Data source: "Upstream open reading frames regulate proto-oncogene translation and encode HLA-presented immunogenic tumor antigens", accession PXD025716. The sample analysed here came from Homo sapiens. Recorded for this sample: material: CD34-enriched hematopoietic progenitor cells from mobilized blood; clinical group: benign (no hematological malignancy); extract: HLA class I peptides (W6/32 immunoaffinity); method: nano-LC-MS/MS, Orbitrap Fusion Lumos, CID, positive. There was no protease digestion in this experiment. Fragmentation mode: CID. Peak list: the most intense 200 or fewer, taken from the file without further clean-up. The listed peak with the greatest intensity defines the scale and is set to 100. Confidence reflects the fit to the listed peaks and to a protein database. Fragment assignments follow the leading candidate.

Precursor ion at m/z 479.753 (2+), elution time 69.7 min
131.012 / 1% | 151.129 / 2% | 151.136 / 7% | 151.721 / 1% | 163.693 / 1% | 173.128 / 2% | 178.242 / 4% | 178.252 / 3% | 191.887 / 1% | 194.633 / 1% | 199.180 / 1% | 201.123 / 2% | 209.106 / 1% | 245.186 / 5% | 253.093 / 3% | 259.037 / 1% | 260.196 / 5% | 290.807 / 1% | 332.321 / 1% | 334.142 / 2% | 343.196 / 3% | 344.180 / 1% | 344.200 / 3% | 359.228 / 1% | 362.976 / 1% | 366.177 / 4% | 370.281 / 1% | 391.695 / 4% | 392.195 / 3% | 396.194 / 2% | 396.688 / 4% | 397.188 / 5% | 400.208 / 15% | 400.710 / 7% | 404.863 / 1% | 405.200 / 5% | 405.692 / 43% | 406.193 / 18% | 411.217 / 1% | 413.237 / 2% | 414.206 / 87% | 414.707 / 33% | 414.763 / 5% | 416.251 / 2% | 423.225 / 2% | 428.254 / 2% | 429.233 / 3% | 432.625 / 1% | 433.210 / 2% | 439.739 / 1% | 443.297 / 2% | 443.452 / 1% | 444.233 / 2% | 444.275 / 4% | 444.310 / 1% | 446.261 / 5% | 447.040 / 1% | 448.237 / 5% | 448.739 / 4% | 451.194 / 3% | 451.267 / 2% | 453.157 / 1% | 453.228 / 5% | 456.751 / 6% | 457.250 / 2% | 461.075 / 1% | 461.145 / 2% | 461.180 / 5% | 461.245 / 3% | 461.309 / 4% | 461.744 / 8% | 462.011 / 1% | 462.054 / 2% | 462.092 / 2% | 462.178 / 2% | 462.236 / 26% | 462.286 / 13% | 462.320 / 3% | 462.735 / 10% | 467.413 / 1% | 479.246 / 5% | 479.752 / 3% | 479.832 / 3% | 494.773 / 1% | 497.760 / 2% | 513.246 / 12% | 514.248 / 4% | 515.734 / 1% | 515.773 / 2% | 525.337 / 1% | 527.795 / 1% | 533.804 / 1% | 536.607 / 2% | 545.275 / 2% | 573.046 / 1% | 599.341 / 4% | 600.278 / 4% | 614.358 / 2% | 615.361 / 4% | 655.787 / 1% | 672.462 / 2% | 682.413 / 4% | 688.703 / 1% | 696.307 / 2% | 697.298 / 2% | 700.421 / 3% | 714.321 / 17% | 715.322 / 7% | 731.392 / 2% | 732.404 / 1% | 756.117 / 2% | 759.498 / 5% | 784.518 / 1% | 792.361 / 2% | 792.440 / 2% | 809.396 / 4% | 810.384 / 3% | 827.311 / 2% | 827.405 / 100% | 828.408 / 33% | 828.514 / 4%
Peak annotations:
245.186: y2 +LL
359.228: y3 +N
446.261: y4 +S
253.093: b2 +DH
513.246: b4 +FL
600.278: b5 +S
714.321: b6 +N
827.405: b7 +L
414.206: b7(2+)
428.254: y4-H2O
429.233: y4-NH3
413.237: y7-H2O(2+)
696.307: b6-H2O
697.298: b6-NH3
809.396: b7-H2O
810.384: b7-NH3
405.200: b7-H2O(2+)
405.692: b7-NH3(2+)
479.752: precursor(2+)
173.128: internal LS-CO
201.123: internal LS
462.236: internal FLSN
406.193: b7-NH3(2+) isotope
414.707: b7(2+) isotope
514.248: b4 isotope
715.322: b6 isotope
828.408: b7 isotope
Possible peptides:
1. DHFLSNLL (0.99)
Modifications: none; Formula: C44H67N11O13; Calculated monoisotopic mass: 957.4920 Da; Intensity explained: 62%; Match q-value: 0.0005; Source protein: Gamma-tubulin complex component 4 (TUBGCP4, Q9UGJ1); Location: 562-569